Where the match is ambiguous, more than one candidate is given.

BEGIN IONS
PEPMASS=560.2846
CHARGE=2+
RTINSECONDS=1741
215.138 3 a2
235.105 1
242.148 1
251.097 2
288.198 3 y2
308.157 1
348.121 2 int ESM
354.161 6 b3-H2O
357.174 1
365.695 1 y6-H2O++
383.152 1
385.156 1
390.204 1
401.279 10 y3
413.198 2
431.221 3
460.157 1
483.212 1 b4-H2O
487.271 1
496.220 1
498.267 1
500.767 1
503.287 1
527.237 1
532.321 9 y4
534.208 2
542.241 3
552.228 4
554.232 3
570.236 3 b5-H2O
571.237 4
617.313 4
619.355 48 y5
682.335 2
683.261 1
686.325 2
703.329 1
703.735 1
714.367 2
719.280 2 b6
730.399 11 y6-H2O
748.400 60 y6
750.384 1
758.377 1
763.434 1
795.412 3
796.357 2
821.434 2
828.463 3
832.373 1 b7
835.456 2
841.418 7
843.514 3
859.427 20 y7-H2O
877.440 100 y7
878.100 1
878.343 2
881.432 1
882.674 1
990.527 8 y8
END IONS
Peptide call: ELEESMLLR
P(correct): 99%
Modifications: none
Molecular formula: C47H82N12O17S
Monoisotopic mass: 1118.5642 Da
Error: -8.5 ppm
Explained intensity: 77%
Backbone bonds with an ion: 7 of 8
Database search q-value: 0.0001
Protein: NAD(P)-binding protein (PDIGIT_LOCUS2719, A0A9W4XR56)

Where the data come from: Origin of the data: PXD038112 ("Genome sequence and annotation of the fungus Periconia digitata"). Source species: Periconia digitata. The sample: strain: Y3 (CNCM I-4278); material: mycelium. Enzymatic digestion was performed using trypsin. Acquisition was done on timsTOF Pro.